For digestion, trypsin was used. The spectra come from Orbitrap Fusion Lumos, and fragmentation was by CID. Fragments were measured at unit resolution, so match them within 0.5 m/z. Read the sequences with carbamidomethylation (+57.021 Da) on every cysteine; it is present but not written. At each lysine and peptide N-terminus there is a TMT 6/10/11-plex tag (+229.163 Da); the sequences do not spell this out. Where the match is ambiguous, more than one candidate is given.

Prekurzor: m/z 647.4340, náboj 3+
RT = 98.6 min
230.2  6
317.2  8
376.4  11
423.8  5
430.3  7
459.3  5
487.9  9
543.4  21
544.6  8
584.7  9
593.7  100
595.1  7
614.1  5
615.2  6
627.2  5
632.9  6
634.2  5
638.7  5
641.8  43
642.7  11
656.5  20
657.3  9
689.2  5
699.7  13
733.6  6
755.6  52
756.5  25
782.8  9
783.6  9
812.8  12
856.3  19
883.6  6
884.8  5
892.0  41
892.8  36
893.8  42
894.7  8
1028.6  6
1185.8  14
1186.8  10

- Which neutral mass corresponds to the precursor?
  The m/z less the proton mass (1.00728), all multiplied by 3, is 1939.280 Da.

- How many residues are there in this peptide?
  Residues: 12.

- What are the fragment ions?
  y1 (376.4); y2 (733.6); y4²⁺ (459.3); y5²⁺ (487.9); y7 (1185.8); y7²⁺ (593.7); y9²⁺ (699.7); y11²⁺ (812.8); b1 (317.2); b2 (430.3); b3 (543.4); b4 (656.5); b5 (755.6); b11²⁺ (782.8); p-H2O³⁺ (641.8); b3 isotope (544.6); b4 isotope (657.3); b5 isotope (756.5); y7 isotope (1186.8)

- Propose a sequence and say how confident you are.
  SLLLVPNGALKK - 99%

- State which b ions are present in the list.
  b1, b2, b3, b4, b5 and b11.

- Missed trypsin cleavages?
  1 altogether: after K11.

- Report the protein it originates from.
  COMM domain-containing protein 7 (COMMD7, Q86VX2), residues 74 to 85.